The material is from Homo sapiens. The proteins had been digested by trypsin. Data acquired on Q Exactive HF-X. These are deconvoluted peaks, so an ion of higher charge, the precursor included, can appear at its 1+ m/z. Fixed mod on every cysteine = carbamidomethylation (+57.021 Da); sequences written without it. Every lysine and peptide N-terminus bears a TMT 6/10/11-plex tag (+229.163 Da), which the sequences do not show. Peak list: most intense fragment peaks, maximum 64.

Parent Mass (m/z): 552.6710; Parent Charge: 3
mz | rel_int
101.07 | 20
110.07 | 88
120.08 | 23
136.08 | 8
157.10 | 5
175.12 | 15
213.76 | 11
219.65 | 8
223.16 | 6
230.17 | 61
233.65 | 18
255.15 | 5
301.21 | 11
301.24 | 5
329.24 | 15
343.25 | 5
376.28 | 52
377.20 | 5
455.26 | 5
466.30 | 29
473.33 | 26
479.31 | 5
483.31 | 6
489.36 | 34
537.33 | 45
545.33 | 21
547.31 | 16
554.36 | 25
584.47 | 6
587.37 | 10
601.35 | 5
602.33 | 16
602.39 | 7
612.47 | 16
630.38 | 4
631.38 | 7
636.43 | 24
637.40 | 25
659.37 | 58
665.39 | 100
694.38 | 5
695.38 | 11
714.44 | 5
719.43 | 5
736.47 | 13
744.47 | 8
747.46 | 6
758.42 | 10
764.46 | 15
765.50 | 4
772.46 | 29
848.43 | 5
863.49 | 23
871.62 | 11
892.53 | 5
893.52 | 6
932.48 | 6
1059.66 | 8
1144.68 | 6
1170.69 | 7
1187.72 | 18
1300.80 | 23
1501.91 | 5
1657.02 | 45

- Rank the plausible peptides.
  VHAQVQQFLK
Conf.: 99%

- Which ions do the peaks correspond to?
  {"y1": 376.28, "y2": 489.36, "y3": 636.43, "b1": 329.24, "b2": 466.30, "b2++": 233.65, "b3": 537.33, "b4": 665.39, "b5": 764.46, "y4-NH3": 747.46, "a1": 301.24, "a4": 637.40, "a5": 736.47, "imm(Q)": 101.07, "imm(H)": 110.07, "imm(F)": 120.08, "cleaved tag": 230.17}

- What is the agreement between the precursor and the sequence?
  Using the theoretical m/z of 552.6714, one obtains an error of -0.8 ppm.

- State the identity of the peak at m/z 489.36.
  The signal at m/z 489.36 corresponds to y2, namely the last 2 residues (LK), charge 1+.

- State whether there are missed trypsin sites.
  Zero.

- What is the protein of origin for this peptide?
  WASH complex subunit 5 (WASHC5, Q12768), residues 337 to 346.